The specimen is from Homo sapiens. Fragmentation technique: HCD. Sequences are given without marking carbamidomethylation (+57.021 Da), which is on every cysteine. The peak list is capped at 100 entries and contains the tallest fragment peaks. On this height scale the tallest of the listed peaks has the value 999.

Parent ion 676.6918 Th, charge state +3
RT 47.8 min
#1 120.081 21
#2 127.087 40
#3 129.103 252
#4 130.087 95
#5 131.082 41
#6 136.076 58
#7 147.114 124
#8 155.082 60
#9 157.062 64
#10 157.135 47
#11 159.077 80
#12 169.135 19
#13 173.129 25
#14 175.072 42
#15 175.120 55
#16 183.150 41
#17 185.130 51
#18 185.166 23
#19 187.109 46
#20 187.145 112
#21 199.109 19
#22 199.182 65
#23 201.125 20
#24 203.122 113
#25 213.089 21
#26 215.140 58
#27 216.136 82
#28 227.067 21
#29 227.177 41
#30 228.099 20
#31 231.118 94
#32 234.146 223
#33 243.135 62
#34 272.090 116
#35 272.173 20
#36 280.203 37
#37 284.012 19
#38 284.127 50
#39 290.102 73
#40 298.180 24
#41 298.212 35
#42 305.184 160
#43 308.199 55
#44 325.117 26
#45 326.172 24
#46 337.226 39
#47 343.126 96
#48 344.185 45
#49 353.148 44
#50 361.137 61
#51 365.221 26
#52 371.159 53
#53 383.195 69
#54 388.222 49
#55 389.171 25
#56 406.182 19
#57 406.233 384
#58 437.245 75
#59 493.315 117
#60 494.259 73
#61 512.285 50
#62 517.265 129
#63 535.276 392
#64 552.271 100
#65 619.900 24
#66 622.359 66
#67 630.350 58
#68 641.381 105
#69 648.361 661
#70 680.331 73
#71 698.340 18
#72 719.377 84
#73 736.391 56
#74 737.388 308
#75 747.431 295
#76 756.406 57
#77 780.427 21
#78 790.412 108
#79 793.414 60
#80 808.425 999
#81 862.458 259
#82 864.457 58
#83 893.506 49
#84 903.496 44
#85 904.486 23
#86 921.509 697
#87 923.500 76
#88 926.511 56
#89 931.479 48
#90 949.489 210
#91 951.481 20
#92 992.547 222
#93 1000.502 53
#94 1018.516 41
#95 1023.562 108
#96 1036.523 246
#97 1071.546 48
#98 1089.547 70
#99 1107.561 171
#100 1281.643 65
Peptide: KGPPIEDAIASSDVLETASK (near certain)
Mods: none
Molecular formula: C87H146N22O33
Theoretical neutral mass: 2027.0423 Da
Precursor error: +5.6 ppm
Cleavages seen: 15 of 19
Protein: HBS1-like protein (HBS1L, Q9Y450)
Position in protein: 195-214
Precursor neutral mass: 2027.054 Da
Stretches of unproven order: K1-I5
Peak identities:
ion	m/z
int. GP-CO	127.087
y1-H2O	129.103
y1-NH3	130.087
int. AS-CO	131.082
y1	147.114
int. GP	155.082
int. SS-H2O	157.062
int. AI-CO	157.135
int. AS	159.077
int. SS	175.072
int. AI	185.130
int. IE-CO	215.140
y2-H2O	216.136
y2	234.146
int. IE	243.135
int. SSD-H2O	272.090
int. SSD	290.102
y3	305.184
int. PPI	308.199
int. LET-H2O	326.172
int. LET	344.185
int. ASSD	361.137
int. GPPI	365.221
y4-H2O	388.222
int. SSDV	389.171
y4	406.233
int. PPIE	437.245
b5	493.315
y5-H2O	517.265
y5	535.276
int. PPIED	552.271
b6	622.359
y6-H2O	630.350
y6	648.361
b7-H2O	719.377
b7	737.388
y7	747.431
a8	780.427
b8-H2O	790.412
b8	808.425
y8	862.458
b9-H2O	903.496
b9-NH3	904.486
b9	921.509
y9-H2O	931.479
y9	949.489
b10	992.547
y10-H2O	1018.516
y10	1036.523
y11-H2O	1089.547
y11	1107.561
b13	1281.643